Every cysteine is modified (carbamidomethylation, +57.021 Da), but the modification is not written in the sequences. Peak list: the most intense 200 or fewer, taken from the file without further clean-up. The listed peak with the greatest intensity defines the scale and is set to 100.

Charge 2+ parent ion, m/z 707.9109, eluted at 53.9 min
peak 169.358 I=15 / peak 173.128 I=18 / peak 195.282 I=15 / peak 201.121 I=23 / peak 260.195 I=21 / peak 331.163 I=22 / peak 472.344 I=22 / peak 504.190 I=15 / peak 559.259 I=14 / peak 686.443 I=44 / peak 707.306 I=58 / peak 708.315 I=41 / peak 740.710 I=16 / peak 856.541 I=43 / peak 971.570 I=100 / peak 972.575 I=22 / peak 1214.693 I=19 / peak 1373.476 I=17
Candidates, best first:
* LSSGVDGIVDVILK (0.90)
Formula: C63H111N15O21
Monoisotopic mass: 1413.8079 Da
Precursor mass error: -0.5 ppm
Matched intensity: 62%
Backbone bonds with an ion: 6 of 13
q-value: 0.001
Source protein: Secreted protein A (p17, O77257)
Position in protein: 114-127
Measured neutral mass: 1413.807 Da
Residues the ladder does not order: L1-S2, S3-V5, G7-I8, V9-D10, V11-I12, L13-K14
Assigned peaks:
a2	173.128
b2	201.121
y2	260.195
y4	472.344
b6	559.259
y6	686.443
y8	856.541
y9	971.570
y9 13C	972.575
y12	1214.693

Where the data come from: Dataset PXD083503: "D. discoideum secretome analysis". The origin of the sample is Dictyostelium discoideum. The study asks which proteins starved Dictyostelium discoideum amoebae secrete, to list candidate bacteriolytic effectors acting against Pseudomonas aeruginosa. Secreted proteins from a cell-free supernatant of starved cells were identified by LC-MS/MS in a single run. Experimental condition: material: culture supernatant (secretome); treatment: starvation; time: 6 h; medium: phosphate buffer-sorbitol with 100 µM CaCl2. Enzymatic digestion was performed using trypsin. Spectra were acquired on Q Exactive.